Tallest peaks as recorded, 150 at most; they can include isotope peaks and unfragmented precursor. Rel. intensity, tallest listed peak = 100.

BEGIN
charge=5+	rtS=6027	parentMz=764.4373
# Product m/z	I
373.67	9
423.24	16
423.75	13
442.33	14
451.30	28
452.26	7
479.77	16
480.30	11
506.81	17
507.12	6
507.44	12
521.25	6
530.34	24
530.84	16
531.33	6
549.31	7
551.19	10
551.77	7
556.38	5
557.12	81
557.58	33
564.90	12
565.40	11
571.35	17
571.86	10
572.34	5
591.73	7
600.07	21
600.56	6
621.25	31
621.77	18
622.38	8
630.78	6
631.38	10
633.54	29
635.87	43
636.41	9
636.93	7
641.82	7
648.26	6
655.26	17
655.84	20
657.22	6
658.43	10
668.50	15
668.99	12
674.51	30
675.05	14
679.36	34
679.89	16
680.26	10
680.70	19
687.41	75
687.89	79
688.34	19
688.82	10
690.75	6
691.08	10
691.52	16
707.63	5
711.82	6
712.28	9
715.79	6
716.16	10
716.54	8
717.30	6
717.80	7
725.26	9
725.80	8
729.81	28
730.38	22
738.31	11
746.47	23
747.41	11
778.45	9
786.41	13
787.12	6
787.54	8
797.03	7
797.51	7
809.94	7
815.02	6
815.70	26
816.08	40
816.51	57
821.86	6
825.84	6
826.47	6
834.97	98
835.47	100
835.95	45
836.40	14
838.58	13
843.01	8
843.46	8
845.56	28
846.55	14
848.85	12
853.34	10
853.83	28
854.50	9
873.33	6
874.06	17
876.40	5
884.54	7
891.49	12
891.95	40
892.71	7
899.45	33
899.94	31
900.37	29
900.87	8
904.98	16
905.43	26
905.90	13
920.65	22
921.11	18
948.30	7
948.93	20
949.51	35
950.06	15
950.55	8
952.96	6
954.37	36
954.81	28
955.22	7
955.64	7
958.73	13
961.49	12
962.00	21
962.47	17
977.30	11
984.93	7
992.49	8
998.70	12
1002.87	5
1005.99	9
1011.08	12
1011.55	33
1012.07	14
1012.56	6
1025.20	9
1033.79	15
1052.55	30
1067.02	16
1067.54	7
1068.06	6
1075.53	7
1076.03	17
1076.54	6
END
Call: [TMTpro]-NTILVLTSNLGSQYLVEPLTSEEEK[TMTpro]K[TMTpro] (99%)
Share of listed intensity explained: 17%
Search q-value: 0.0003
From protein: Chaperone protein ClpB (clpB, A0A291QCB4)
Residues: 717-742
Species: Streptomyces formicae
Order not shown by the fragments: N1-I3, T7-L10, G11-Y14, L15-V16, P18-S21, E22-K25
Fragment assignments: 451.30 y(1), 635.87 y(5)²⁺, 834.97 y(9)²⁺, 816.08 y(16)³⁺, 954.37 y(20)³⁺, 633.54 b(3), 746.47 b(4), 845.56 b(5), 958.73 b(6), 904.98 b(14)²⁺, 1011.55 b(16)²⁺, 452.26 y(1) iso1, 747.41 b(4) iso1, 846.55 b(5) iso1

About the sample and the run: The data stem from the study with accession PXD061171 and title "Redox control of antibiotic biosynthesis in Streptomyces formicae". Sample species: Streptomyces formicae. The enzyme used for digestion was trypsin. Fragmentation by CID; spectra measured on Orbitrap Eclipse. Fragment masses are of low resolution, good to about 0.5 m/z.